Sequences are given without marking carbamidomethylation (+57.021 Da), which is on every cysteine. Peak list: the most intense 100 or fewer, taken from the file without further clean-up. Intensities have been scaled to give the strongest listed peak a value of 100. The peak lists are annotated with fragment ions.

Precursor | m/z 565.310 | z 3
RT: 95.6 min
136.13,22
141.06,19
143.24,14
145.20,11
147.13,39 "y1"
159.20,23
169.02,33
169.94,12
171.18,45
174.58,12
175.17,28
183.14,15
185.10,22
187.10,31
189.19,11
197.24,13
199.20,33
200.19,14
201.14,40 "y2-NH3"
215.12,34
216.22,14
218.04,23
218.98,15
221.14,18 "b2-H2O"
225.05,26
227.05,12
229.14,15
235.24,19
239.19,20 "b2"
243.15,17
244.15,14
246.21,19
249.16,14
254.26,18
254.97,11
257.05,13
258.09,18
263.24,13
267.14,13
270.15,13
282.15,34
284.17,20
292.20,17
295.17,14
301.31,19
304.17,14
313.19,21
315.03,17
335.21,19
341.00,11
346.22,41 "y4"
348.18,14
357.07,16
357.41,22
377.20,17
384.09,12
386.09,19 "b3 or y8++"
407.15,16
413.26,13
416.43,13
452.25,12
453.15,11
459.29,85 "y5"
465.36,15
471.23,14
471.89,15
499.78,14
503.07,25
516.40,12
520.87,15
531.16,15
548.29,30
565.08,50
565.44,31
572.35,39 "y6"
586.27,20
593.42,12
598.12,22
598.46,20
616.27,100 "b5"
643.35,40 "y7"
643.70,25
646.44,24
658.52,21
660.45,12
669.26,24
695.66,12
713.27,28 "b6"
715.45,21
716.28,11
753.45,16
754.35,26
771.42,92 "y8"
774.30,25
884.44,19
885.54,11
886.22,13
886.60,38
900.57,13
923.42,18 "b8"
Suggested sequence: THFETPPIQALLGAAK (high)
PTMs: none
Chemical formula: C78H124N20O22
Theoretical neutral mass: 1692.9199 Da
Bonds covered: 9 of 15
Protein: Adenosine kinase (AB1Y20_022807, A0AB34JEE0)
Taxon: Prymnesium parvum
Measured neutral mass: 1692.908 Da
Order not fixed by the main ion series: T1-H2, F3-T5, P7-I8, G13-A15

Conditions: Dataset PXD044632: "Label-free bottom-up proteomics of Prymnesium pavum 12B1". This sample is of Prymnesium parvum origin. Sample details: strain: 12B1; material: lyophilized cell pellet; extract: tryptic peptides (urea/SDS lysate). Digestion: trypsin. Peptides were fragmented with HCD and the spectra were recorded on Orbitrap Fusion. Fragment m/z values are accurate only to about 0.5.